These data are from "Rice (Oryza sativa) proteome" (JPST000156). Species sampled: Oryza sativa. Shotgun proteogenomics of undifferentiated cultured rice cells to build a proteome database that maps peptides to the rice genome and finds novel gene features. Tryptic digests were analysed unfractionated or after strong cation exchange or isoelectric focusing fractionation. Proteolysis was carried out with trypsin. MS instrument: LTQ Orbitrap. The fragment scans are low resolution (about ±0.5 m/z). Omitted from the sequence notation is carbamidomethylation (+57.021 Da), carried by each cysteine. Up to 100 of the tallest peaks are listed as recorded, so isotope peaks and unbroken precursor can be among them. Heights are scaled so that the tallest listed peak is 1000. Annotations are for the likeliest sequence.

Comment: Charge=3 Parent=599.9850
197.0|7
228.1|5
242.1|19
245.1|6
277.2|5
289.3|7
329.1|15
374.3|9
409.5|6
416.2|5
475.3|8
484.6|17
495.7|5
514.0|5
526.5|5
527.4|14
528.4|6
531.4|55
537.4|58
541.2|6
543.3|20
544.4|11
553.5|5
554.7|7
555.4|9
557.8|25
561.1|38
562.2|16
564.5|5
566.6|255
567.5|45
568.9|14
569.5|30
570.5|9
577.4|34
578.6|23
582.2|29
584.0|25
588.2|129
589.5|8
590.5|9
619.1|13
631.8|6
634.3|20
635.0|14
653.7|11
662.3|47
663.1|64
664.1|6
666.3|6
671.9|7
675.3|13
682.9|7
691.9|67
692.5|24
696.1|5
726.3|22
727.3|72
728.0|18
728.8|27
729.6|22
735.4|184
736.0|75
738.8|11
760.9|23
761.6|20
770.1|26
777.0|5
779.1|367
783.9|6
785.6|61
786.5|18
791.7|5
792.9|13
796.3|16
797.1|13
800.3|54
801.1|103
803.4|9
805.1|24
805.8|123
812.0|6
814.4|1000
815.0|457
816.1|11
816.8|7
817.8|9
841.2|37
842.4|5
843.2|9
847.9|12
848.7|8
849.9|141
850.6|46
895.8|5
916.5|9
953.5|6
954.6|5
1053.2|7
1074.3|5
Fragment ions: 588.2 [y4]; 584.0 [y9²⁺]; 691.9 [y11²⁺ +DT]; 735.4 [y12²⁺ +S]; 779.1 [y13²⁺ +S]; 814.4 [y14²⁺ +A]; 849.9 [y15²⁺ +A]; 531.4 [b6]; 662.3 [b13²⁺]; 805.8 [y14-H2O²⁺ or y14-NH3²⁺]
Hits: {"VAASSDTIHLQSINWR": "near certain, 99%"}
Chemical formula: C78H124N24O25 | Intensity explained: 48% | Bonds covered: 9 of 15 | Source protein: Ribose-phosphate pyrophosphokinase 4 (Os02g0714600, Q6ZFT5) | Precursor neutral mass: 1796.933 Da